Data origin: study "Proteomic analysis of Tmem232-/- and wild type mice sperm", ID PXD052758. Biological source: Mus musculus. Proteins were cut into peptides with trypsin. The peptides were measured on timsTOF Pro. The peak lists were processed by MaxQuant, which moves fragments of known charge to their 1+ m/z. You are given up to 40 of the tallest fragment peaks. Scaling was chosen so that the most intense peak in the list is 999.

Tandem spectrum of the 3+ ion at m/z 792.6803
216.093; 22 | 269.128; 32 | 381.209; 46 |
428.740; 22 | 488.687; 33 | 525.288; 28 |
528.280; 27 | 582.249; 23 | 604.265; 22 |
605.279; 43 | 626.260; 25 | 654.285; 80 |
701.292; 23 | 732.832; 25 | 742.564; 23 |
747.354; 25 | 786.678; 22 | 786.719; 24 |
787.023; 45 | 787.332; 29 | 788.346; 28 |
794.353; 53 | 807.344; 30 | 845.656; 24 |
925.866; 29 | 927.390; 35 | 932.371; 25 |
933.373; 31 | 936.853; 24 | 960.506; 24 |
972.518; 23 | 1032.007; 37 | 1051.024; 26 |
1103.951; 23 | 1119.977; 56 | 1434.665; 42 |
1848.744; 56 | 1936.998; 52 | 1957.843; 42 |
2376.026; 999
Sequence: HSDLEALC(cam)QDFKEC(cam)DFFSK
Conf.: 0.90
Modified residues: carbamidomethylation on C8 and carbamidomethylation on C14 | Molecular formula: C103H150N26O35S2 | Calculated mass: 2375.0198 Da | Error: -0.3 ppm | Share of listed intensity explained: 13% | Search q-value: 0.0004 | From protein: Bridge-like lipid transfer protein family member 3B (Bltp3b, A2RSJ4) | Position in protein: 620-638 | Organism: Mus musculus | Neutral mass: 2375.019 Da
Fragment matches:
y_3: 381.209
y_4: 528.280
b_5: 582.249
y_9^2: 604.265
parent-H2O^3: 786.678
b_13^2: 787.332
y_7: 932.371
y_18^2: 1119.977
b_15: 1848.744